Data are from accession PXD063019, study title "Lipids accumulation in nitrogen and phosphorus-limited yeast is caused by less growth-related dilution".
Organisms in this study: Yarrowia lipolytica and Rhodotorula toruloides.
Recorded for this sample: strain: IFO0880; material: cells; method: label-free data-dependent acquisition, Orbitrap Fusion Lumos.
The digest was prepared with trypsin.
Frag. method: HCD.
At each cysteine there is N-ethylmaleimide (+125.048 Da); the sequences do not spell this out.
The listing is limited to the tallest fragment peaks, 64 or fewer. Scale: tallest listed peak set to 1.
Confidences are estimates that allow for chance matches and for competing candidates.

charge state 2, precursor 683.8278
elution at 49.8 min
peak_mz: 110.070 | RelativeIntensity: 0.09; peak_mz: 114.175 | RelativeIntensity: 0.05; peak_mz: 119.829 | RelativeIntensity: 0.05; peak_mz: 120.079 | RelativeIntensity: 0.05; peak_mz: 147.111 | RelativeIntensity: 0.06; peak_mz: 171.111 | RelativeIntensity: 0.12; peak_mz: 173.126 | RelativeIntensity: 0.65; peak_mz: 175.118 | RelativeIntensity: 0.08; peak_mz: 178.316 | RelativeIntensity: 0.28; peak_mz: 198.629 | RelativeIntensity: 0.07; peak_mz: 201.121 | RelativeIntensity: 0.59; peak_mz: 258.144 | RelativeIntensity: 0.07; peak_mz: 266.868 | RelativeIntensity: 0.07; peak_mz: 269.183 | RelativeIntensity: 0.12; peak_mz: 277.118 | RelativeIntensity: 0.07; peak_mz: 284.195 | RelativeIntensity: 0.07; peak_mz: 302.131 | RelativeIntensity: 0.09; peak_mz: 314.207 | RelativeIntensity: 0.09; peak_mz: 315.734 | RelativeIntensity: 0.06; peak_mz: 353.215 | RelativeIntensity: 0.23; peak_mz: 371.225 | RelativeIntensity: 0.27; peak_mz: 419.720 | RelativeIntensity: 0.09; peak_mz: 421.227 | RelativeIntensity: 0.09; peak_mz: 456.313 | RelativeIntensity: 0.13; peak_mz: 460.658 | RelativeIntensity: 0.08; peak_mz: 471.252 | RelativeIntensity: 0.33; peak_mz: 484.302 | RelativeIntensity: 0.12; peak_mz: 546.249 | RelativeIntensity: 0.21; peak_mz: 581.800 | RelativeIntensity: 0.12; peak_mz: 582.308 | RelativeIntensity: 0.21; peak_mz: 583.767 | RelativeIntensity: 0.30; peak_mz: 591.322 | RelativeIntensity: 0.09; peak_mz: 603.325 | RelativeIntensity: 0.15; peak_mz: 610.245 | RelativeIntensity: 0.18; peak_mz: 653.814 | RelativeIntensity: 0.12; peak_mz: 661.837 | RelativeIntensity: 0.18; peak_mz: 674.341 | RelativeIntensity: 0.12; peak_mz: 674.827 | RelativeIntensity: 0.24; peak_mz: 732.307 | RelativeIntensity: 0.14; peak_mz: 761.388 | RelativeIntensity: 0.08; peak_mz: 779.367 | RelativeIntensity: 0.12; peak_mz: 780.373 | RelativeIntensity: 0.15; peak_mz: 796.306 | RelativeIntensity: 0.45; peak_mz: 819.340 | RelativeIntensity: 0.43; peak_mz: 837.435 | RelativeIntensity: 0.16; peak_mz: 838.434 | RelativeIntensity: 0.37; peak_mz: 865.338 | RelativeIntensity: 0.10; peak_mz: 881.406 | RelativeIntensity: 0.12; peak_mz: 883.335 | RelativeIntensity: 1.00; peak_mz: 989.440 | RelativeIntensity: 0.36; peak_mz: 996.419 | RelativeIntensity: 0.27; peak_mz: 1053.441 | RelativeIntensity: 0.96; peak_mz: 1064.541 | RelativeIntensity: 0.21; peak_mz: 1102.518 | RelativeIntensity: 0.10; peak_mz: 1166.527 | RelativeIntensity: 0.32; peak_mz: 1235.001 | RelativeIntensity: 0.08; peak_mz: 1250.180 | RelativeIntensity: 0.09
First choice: SLLGLSGEGGDSM[+15.9949]K, 99%
Modifications: oxidation on M13; Molecular formula: C55H95N15O23S; Theoretical neutral mass: 1365.6446 Da; Precursor error: -2.6 ppm; Explained intensity: 65%; Cleavages seen: 7 of 13; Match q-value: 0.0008; Residues whose order the peaks leave open: S1-L2, G7-E8, G9-M13
Fragment annotation: y9 at 883.335, y11 at 1053.441, a2 at 173.126, b2 at 201.121, y8 at 796.306, y9-CH4SO at 819.340, y11-CH4SO at 989.440, y12 at 1166.527, y12++ at 583.767, y10 at 996.419, b4 at 371.225, prec-H2O++ at 674.827, b4-H2O at 353.215, y6-CH4SO at 546.249, y6 at 610.245, y8-CH4SO at 732.307, a5 at 456.313, int(LG) at 171.111, b5 at 484.302, y9-H2O at 865.338, b3 at 314.207, int(LLG) at 284.195, y2-NH3 at 277.118, int(GLS) at 258.144, y1 at 147.111